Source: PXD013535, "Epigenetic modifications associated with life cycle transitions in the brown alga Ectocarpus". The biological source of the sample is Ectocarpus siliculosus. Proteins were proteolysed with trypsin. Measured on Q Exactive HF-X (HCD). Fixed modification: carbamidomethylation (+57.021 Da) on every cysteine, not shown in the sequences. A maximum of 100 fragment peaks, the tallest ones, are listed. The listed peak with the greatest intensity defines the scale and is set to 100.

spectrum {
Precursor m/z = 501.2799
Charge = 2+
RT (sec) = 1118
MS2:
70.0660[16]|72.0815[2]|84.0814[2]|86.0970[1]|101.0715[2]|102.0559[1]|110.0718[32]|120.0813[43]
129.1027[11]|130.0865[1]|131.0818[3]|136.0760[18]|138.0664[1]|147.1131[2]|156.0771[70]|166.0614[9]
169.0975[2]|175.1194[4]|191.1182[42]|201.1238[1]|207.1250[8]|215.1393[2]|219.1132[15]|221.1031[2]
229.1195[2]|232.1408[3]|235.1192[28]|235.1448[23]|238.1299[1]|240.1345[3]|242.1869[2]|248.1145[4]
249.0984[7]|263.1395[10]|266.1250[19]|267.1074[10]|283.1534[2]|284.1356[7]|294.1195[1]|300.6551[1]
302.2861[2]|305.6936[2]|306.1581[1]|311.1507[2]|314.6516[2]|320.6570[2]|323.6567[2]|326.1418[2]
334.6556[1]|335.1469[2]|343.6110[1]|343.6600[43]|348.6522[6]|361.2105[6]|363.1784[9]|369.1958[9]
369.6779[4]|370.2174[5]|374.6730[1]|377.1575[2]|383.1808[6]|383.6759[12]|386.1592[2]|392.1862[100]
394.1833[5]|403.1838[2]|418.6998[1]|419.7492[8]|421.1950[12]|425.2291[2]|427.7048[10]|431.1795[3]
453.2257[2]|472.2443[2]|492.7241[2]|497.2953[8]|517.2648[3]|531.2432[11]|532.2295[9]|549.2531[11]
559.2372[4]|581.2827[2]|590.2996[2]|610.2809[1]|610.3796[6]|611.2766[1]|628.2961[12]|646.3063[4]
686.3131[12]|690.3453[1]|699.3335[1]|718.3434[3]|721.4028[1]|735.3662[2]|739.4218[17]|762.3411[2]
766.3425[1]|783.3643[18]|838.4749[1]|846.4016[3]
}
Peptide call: YVEIKHGR, 99%
PTMs: none
Error: -0.2 ppm
Bonds covered: 7 of 7
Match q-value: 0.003
Neutral mass: 1000.545 Da
Order taken from the database: none
Labelled peaks: 175.1194: y1; 232.1408: y2; 369.1958: y3; 497.2953: y4; 610.3796: y5; 305.6936: y5++; 739.4218: y6; 370.2174: y6++; 419.7492: y7++; 263.1395: b2; 392.1862: b3; 361.2105: y6-H2O++; 235.1448: a2; 72.0815: imm V; 84.0814: imm K-NH3; 86.0970: imm L/I; 102.0559: imm E; 110.0718: imm H; 136.0760: imm Y